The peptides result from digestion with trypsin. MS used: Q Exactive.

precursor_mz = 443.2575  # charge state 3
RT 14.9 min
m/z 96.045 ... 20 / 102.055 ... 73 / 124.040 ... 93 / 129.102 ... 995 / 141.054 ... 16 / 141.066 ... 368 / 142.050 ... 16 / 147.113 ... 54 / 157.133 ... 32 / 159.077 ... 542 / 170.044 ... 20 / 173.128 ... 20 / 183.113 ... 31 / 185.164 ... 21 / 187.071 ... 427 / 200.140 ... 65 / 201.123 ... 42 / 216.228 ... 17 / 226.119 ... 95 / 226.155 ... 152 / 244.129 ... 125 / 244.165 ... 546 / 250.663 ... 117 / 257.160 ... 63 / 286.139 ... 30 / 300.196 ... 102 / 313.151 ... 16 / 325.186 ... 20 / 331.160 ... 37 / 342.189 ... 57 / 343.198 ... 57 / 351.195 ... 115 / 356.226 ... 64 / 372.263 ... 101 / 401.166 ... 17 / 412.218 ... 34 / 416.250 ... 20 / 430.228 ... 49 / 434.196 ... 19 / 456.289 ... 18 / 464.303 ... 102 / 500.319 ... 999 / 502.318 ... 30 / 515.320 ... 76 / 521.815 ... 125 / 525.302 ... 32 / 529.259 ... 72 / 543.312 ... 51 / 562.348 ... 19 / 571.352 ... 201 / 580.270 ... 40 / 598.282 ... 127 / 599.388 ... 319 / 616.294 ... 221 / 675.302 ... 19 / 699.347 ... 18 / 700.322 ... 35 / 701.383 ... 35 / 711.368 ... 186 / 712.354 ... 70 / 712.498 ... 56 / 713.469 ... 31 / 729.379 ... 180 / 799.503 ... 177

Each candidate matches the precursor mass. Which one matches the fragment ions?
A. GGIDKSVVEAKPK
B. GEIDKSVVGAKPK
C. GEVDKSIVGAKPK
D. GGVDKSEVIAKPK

(C)
Matched b and y ion counts: 3 for A, 10 for B, 17 for C and 4 for D.

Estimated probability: 0.99
Peak assignments: 147.113 y1+ | 244.165 y2+ | 372.263 y3+ | 500.319 y5+ | 250.663 y5++ | 599.388 y6+ | 300.196 y6++ | 799.503 y8+ | 464.303 y9++ | 521.815 y10++ | 571.352 y11++ | 187.071 b2+ | 286.139 b3+ | 401.166 b4+ | 529.259 b5+ | 616.294 b6+ | 729.379 b7+ | 129.102 y1-H2O+ | 226.155 y2-H2O+ | 562.348 y11-H2O++ | 598.282 b6-H2O+ | 711.368 b7-H2O+ | 712.354 b7-NH3+ | 159.077 a2+ | 701.383 a7+ | 173.128 internal-SI-CO | 183.113 internal-SI-H2O | 200.140 internal-AK | 201.123 internal-SI | 244.129 internal-DK | 257.160 internal-GAK | 313.151 internal-DKS-H2O | 331.160 internal-DKS | 343.198 internal-VDK | 356.226 internal-VGAK | 430.228 internal-VDKS | 102.055 immonium E